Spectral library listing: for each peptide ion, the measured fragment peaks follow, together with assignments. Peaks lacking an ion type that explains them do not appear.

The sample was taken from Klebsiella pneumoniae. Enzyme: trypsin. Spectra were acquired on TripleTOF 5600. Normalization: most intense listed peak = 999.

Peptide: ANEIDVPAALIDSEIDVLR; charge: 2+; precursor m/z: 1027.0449
- 169.061 : 63 (b2-17)
- 169.098 : 45 (int. PA)
- 175.119 : 104 (y1)
- 186.087 : 285 (b2)
- 197.129 : 61 (int. VP)
- 201.123 : 95 (int. ID-28)
- 226.083 : 49 (int. NE-18)
- 229.118 : 96 (int. ID)
- 240.135 : 103 (int. PAA)
- 244.093 : 252 (int. NE)
- 298.103 : 89 (b3-17)
- 312.155 : 78 (int. DVP)
- 315.131 : 398 (b3)
- 383.192 : 190 (int. DVPA)
- 387.272 : 193 (y3)
- 831.466 : 435 (y7)
- 946.476 : 89 (y8)
- 1059.561 : 187 (y9)
- 1172.637 : 81 (y10)
- 1411.781 : 999 (y13)
- 1510.874 : 90 (y14)
Confidence: secure

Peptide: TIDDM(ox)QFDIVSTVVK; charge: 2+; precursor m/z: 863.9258
- 120.082 : 144 (imm F)
- 129.103 : 364 (y1-18)
- 130.087 : 144 (y1-17)
- 147.113 : 210 (y1)
- 187.144 : 999 (a2)
- 197.129 : 264 (b2-18)
- 215.140 : 349 (b2)
- 246.182 : 152 (y2)
- 330.166 : 54 (b3)
- 533.330 : 237 (y5)
- 632.397 : 126 (y6)
- 745.486 : 54 (y7)
- 860.509 : 138 (y8)
- 1007.575 : 144 (y9)
Confidence: probable

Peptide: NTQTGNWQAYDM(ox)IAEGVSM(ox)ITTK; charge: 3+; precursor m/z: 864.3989
- 188.103 : 148 (a2)
- 198.087 : 121 (b2-18)
- 199.071 : 76 (b2-17)
- 216.098 : 219 (b2)
- 230.150 : 116 (y2-18)
- 248.160 : 270 (y2)
- 258.107 : 112 (int. AEG)
- 326.147 : 160 (b3-18)
- 327.130 : 67 (b3-17)
- 344.157 : 128 (b3)
- 348.158 : 64 (int. SM(ox)I)
- 349.208 : 752 (y3)
- 350.134 : 284 (int. AYD)
- 376.155 : 173 (int. DM(ox)I)
- 426.133 : 436 (int. YDM(ox))
- 428.180 : 57 (b4-17)
- 445.204 : 148 (b4)
- 449.205 : 60 (int. SM(ox)IT)
- 459.200 : 125 (int. TGNW)
- 462.291 : 274 (y4)
- 497.170 : 257 (int. AYDM(ox))
- 545.331 : 180 (y5-64)
- 598.262 : 121 (b6-18)
- 599.248 : 187 (b6-17)
- 609.325 : 187 (y5)
- 616.266 : 57 (b6)
- 632.364 : 540 (y6-64)
- 696.364 : 685 (y6)
- 731.430 : 183 (y7-64)
- 784.341 : 155 (b7-18)
- 785.319 : 203 (b7-17)
- 788.452 : 999 (y8-64)
- 795.427 : 159 (y7)
- 802.357 : 232 (b7)
- 852.453 : 907 (y8)
- 913.385 : 324 (b8-17)
- 917.498 : 564 (y9-64)
- 930.413 : 136 (b8)
- 963.474 : 162 (y9-18)
- 981.499 : 519 (y9)
- 984.425 : 293 (b9-17)
- 988.534 : 733 (y10-64)
- 1001.443 : 142 (b9)
- 1034.523 : 67 (y10-18)
- 1052.530 : 789 (y10)
- 1147.483 : 65 (b10-17)
- 1165.619 : 73 (y11)
- 1279.540 : 70 (b11)
- 1409.553 : 74 (b12-17)
Confidence: secure

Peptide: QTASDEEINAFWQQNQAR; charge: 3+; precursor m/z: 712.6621
- 158.093 : 104 (y1-17)
- 159.091 : 670 (imm W)
- 175.119 : 533 (y1)
- 212.103 : 238 (b2-18)
- 213.087 : 73 (b2-17)
- 230.113 : 106 (b2)
- 246.156 : 125 (y2)
- 357.183 : 105 (y3-17)
- 374.213 : 77 (y3)
- 485.197 : 102 (b5-18)
- 488.258 : 272 (y4)
- 599.289 : 122 (y5-17)
- 614.245 : 91 (b6-18)
- 616.320 : 699 (y5)
- 727.351 : 450 (y6-17)
- 743.290 : 263 (b7-18)
- 744.379 : 921 (y6)
- 761.297 : 420 (b7)
- 913.430 : 108 (y7-17)
- 930.452 : 999 (y7)
- 1077.520 : 405 (y8)
- 1262.599 : 149 (y10)
Confidence: secure